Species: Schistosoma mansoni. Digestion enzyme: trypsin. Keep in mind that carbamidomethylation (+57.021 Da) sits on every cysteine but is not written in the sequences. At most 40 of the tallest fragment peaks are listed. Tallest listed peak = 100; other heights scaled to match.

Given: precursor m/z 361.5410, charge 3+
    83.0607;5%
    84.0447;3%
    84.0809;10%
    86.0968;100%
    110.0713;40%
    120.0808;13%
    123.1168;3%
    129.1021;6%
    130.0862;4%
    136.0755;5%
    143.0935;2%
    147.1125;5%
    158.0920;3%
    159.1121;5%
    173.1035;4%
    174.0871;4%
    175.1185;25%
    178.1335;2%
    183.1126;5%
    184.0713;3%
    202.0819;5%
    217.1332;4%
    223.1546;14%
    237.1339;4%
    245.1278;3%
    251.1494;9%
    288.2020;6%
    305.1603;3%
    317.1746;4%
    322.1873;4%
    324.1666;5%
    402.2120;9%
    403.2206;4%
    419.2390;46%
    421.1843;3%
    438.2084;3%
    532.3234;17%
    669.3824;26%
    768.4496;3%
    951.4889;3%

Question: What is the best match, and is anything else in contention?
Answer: LNSVHIPFR
Match probability: 0.98

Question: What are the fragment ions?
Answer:
86.0968  L/I immonium
419.2390  y3
110.0713  H immonium
669.3824  y5
175.1185  y1
532.3234  y4
223.1546  int HI-CO
120.0808  F immonium
402.2120  y3-NH3
251.1494  int HI
202.0819  int NS
324.1666  int SVH
217.1332  int PF-CO
174.0871  int NS-CO
322.1873  y2
237.1339  int VH
305.1603  y2-NH3
158.0920  y1-NH3
768.4496  y6
184.0713  int NS-H2O
438.2084  int NSVH
245.1278  int PF

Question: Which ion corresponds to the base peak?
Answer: The peak at m/z 86.0968 is the ion L/I immonium, which here means the immonium ion of leucine or isoleucine.